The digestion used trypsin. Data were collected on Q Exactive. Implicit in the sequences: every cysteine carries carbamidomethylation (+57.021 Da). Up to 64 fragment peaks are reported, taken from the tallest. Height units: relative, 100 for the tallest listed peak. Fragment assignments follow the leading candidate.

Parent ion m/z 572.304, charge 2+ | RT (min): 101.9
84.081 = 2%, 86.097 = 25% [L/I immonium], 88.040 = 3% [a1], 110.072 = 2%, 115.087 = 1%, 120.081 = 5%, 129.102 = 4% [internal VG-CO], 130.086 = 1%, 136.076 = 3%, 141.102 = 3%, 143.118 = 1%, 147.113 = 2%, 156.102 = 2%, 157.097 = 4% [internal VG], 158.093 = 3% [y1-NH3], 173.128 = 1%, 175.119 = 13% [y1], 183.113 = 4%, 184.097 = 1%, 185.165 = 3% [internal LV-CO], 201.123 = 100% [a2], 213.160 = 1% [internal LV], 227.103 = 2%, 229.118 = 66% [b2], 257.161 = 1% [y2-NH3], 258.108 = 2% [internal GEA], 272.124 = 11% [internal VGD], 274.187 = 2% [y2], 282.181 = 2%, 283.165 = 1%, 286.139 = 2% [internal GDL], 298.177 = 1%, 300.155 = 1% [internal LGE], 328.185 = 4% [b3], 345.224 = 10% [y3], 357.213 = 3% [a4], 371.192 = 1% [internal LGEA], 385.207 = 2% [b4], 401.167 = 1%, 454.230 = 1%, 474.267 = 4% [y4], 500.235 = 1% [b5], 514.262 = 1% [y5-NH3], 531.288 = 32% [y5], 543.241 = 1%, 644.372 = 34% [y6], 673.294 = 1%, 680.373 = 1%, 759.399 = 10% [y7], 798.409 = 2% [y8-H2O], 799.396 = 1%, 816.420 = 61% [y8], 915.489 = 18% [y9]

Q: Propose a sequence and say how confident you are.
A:
1) DLVGDLGEAVR [99%]

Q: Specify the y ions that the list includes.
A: y1, y2, y3, y4, y5, y6, y7, y8 and y9.

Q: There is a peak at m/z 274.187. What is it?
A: m/z 274.187: y2, the last 2 residues (VR), charge 1+.